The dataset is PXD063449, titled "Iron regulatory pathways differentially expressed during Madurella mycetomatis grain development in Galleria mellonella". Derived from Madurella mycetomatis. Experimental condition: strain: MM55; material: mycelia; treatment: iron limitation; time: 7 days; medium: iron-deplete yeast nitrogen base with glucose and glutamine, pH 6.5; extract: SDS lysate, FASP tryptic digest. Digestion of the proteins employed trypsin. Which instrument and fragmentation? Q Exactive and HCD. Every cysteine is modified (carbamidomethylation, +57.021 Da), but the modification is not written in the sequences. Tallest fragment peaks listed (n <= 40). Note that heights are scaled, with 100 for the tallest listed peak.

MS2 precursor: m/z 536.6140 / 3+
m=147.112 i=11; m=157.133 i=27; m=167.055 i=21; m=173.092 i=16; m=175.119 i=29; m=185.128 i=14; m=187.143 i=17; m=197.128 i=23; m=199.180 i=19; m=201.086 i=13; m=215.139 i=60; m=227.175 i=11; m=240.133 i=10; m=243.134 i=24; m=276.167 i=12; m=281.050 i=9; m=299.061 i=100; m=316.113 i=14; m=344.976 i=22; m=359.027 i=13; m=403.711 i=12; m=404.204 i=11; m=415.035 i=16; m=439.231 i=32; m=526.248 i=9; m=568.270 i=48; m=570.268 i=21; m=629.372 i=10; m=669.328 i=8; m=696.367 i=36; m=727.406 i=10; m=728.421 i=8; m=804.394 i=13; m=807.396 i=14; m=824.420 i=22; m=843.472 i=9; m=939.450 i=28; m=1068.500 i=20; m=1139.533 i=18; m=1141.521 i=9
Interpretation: ELILAEDQKEYTR
ID confidence: 99%
Intensity explained: 61% | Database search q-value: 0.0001 | Organism: Madurella mycetomatis | Measured neutral mass: 1606.820 Da
Fragment assignments:
m=147.112 i=11 ?; m=157.133 i=27 internal LA-CO; m=167.055 i=21 ?; m=173.092 i=16 internal AE-CO; m=175.119 i=29 y1; m=185.128 i=14 internal LA; m=187.143 i=17 ?; m=197.128 i=23 ?; m=199.180 i=19 internal LI-CO; m=201.086 i=13 internal AE; m=215.139 i=60 a2; m=227.175 i=11 internal LI; m=240.133 i=10 ?; m=243.134 i=24 b2; m=276.167 i=12 y2; m=281.050 i=9 ?; m=299.061 i=100 ?; m=316.113 i=14 internal AED; m=344.976 i=22 ?; m=359.027 i=13 ?; m=403.711 i=12 y6-H2O(2+); m=404.204 i=11 y6-NH3(2+); m=415.035 i=16 ?; m=439.231 i=32 y3; m=526.248 i=9 ?; m=568.270 i=48 y4; m=570.268 i=21 y9(2+); m=629.372 i=10 ?; m=669.328 i=8 ?; m=696.367 i=36 y5; m=727.406 i=10 ?; m=728.421 i=8 ?; m=804.394 i=13 ?; m=807.396 i=14 y6-NH3; m=824.420 i=22 y6; m=843.472 i=9 ?; m=939.450 i=28 y7; m=1068.500 i=20 y8; m=1139.533 i=18 y9; m=1141.521 i=9 ?